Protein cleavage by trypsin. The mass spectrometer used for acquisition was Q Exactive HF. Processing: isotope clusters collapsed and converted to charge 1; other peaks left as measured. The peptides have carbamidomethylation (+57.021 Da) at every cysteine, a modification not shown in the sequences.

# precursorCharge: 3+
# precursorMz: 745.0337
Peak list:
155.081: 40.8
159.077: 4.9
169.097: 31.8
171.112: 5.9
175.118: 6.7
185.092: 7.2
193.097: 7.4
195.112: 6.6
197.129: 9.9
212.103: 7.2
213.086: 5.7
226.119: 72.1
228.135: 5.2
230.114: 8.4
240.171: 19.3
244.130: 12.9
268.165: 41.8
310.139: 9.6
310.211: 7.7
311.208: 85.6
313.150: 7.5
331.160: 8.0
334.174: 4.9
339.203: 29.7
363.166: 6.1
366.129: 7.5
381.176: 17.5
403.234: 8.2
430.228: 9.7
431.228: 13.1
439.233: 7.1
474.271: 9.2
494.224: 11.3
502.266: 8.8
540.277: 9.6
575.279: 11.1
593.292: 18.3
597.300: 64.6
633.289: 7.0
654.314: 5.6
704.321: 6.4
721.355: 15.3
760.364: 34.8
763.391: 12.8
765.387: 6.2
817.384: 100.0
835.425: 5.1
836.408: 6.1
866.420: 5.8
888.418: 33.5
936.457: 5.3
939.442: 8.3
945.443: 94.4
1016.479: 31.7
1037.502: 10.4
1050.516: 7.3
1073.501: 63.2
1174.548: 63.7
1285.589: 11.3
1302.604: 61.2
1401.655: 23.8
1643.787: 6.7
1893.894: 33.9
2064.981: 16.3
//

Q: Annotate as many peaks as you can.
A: 439.233 y3, 540.277 y4, 597.300 y5, 760.364 y6, 817.384 y7, 888.418 y8, 945.443 y9, 1016.479 y10, 1073.501 y11, 1174.548 y12, 1302.604 y13, 765.387 y15++, 866.420 y17++, 2064.981 y20, 721.355 y21+++, 169.097 b2, 226.119 b3, 339.203 b4, 502.266 b5, 704.321 b7, 1285.589 y13-NH3, 311.208 a4, 474.271 a5, 155.081 internal PG, 159.077 internal TG, 171.112 internal GI, 212.103 internal QT-H2O, 228.135 internal VQ, 230.114 internal QT, 244.130 internal DK, 268.165 internal PGI, 313.150 internal SDK-H2O, 331.160 internal SDK, 334.174 internal GIY, 366.129 internal YSD, 430.228 internal SDKV, 431.228 internal PGIY, 494.224 internal YSDK, 633.289 internal PGIYSD

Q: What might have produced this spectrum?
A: APGIYSDKVQTGAGAGYGTTRY (firm)